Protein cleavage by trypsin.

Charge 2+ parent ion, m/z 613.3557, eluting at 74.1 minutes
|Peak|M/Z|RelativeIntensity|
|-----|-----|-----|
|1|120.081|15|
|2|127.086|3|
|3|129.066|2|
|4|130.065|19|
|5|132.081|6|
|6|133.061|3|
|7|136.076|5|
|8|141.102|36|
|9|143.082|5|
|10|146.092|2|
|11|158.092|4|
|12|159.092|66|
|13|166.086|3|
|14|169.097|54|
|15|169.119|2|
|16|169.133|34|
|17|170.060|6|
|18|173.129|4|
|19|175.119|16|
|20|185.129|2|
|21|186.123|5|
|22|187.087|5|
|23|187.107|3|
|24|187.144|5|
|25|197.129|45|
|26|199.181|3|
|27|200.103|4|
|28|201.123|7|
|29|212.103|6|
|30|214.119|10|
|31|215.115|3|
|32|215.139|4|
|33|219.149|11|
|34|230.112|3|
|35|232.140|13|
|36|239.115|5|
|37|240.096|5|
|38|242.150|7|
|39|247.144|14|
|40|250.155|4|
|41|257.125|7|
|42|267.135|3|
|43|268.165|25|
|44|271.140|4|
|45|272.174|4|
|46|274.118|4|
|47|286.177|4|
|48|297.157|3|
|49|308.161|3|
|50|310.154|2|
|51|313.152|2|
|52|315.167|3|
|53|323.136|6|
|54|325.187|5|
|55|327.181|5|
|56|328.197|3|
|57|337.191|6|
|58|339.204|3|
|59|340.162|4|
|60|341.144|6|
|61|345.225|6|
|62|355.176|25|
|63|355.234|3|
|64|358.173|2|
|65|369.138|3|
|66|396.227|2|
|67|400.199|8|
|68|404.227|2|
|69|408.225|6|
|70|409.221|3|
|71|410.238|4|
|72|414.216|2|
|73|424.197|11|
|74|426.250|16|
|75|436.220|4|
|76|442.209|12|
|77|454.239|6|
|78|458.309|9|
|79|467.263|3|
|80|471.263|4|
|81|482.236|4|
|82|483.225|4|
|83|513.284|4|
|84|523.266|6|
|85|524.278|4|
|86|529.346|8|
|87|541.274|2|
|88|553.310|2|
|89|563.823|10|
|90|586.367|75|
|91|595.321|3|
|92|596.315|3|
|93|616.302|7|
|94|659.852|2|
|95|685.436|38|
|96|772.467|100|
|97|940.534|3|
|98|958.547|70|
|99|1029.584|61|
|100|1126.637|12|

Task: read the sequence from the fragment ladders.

For the precursor at m/z 613.3557 in charge state 2+, the neutral mass is 1224.697 Da.

y series | from C-terminus | start H2O + H+ (19.018):
y1 175.119: +156.101 = R
y2 232.140: +57.021 = G
y3 345.225: +113.085 = L/I
y4 458.309: +113.084 = L/I
y5 529.346: +71.037 = A
y6 586.367: +57.021 = G
y7 685.436: +99.069 = V
y8 772.467: +87.031 = S
y9 958.547: +186.080 = W
y10 1029.584: +71.037 = A
y11 1126.637: +97.053 = P
Taking the last y ion from MH+ leaves 99.07 = V

b ions: N-terminus first, starting mass one proton (1.007):
b2 197.129: +196.122 = a gap that may be P + V (this step gives no order)
b3 268.165: +71.036 = A
b5 541.274: +273.109 = a gap that may be S + W (this step gives no order)

VPAWSVGALIGR matches; calculated mass 1224.698 Da. The mass differences alone cannot distinguish L from I.

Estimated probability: 0.99
Marked peaks: 772.467 (y8); 586.367 (y6); 958.547 (y9); 159.092 (imm W); 1029.584 (y10); 169.097 (internal PA); 197.129 (b2); 685.436 (y7); 141.102 (internal PA-CO); 169.133 (a2); 355.176 (internal PAW); 268.165 (b3); 175.119 (y1); 232.140 (y2); 1126.637 (y11); 442.209 (internal PAWS); 563.823 (y11++); 458.309 (y4); 529.346 (y5); 242.150 (internal GAL); 345.225 (y3); 523.266 (b5-H2O); 158.092 (y1-NH3); 274.118 (internal WS); 250.155 (b3-H2O); 513.284 (a5); 471.263 (y9-NH3++); 940.534 (y9-H2O); 328.197 (y3-NH3); 215.115 (y2-NH3); 315.167 (internal SVGA); 355.234 (internal GALI); 187.107 (internal SV); 185.129 (internal AL); 129.066 (internal GA); 541.274 (b5)